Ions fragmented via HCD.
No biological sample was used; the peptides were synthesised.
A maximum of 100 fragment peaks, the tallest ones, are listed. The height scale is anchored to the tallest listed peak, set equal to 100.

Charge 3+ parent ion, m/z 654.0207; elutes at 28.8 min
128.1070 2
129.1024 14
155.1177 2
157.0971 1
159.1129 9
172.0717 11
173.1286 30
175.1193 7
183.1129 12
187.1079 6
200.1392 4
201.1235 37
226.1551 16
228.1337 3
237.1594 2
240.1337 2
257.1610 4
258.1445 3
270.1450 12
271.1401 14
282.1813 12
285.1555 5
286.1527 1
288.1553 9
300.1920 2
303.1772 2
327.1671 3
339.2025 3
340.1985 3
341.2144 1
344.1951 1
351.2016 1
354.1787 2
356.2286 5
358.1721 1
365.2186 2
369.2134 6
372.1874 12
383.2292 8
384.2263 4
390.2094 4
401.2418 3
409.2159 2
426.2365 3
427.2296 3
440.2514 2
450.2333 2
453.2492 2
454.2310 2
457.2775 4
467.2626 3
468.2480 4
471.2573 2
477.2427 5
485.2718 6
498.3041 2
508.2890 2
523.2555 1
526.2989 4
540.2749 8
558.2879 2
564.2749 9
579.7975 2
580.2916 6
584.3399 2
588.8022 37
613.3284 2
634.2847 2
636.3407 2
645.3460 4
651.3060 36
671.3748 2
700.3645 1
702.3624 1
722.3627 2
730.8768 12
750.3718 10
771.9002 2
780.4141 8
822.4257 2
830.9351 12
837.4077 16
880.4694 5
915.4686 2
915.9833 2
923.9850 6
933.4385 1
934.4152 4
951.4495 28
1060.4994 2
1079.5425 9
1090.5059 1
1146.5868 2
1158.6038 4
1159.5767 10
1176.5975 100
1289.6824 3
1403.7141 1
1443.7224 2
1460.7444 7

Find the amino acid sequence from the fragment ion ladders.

A neutral mass of 1959.040 Da follows from the precursor at m/z 654.0207 with charge 3+.

y series | from C-terminus | start H2O + H+ (19.018):
y1 175.1193: +156.1015 = R
y2 303.1772: +128.0579 = Q
y3 390.2094: +87.0322 = S
y4 477.2427: +87.0333 = S
y5 564.2749: +87.0322 = S
y6 651.3060: +87.0311 = S
y7 750.3718: +99.0658 = V
y8 837.4077: +87.0359 = S
y9 951.4495: +114.0418 = N
y10 1079.5425: +128.0930 = K
y11 1176.5975: +97.0550 = P
y12 1289.6824: +113.0849 = L/I
y13 1403.7141: +114.0317 = N
y14 1460.7444: +57.0303 = G
From the final y ion to the whole peptide (MH+): 499.30 = a gap of unknown composition

b-ion series, N-terminus onward, starting at 1.007 (a proton):
b2 201.1235: +200.1162 = tentatively L/I + S, or T + V, order unknown
b3 300.1920: +99.0685 = V
b4 401.2418: +101.0498 = T
b ion 671.3748: +270.1330 = tentatively N + R, order unknown

b 401.2418 plus y 1460.7444 differs from the neutral mass plus two protons by 99.07 = V

Result: {200.1162}VTVGNLPKNSVSSSSQR, incomplete where a mass is shown. I and L are not distinguished.

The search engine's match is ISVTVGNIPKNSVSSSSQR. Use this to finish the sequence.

200.1162 Da is IS, whose residues add up to 200.116.
The peptide's calculated mass is 1959.039 Da.

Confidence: firm, 99%
Peaks accounted for: {"129.1024": "VG-CO internal", "157.0971": "VG internal", "159.1129": "SV-CO internal", "172.0717": "GN internal", "173.1286": "a2", "175.1193": "y1", "183.1129": "b2-H2O", "187.1079": "SV internal", "200.1392": "NI-CO internal", "201.1235": "b2", "226.1551": "PK internal", "228.1337": "NI internal", "240.1337": "TVG-H2O internal", "258.1445": "TVG internal", "270.1450": "SVT-H2O internal", "271.1401": "VGN internal", "282.1813": "b3-H2O", "285.1555": "GNI internal", "286.1527": "y2-NH3", "288.1553": "SVT internal", "300.1920": "b3", "303.1772": "y2", "340.1985": "PKN internal", "372.1874": "TVGN internal", "383.2292": "b4-H2O", "384.2263": "VGNI internal", "390.2094": "y3", "401.2418": "b4", "427.2296": "PKNS internal", "477.2427": "y4", "526.2989": "PKNSV internal", "540.2749": "y10^2", "564.2749": "y5", "579.7975": "y11-H2O^2", "580.2916": "y11-NH3^2", "588.8022": "y11^2", "613.3284": "PKNSVS internal", "634.2847": "y6-NH3", "636.3407": "y12-H2O^2", "645.3460": "y12^2", "651.3060": "y6", "671.3748": "b7", "702.3624": "y13^2", "722.3627": "y14-NH3^2", "730.8768": "y14^2", "750.3718": "y7", "771.9002": "y15-NH3^2", "780.4141": "y15^2", "822.4257": "y16-NH3^2", "830.9351": "y16^2", "837.4077": "y8", "880.4694": "y17^2", "915.4686": "y18-NH3^2", "923.9850": "y18^2", "933.4385": "y9-H2O", "934.4152": "y9-NH3", "951.4495": "y9", "1079.5425": "y10", "1159.5767": "y11-NH3", "1176.5975": "y11", "1289.6824": "y12", "1403.7141": "y13", "1443.7224": "y14-NH3", "1460.7444": "y14"}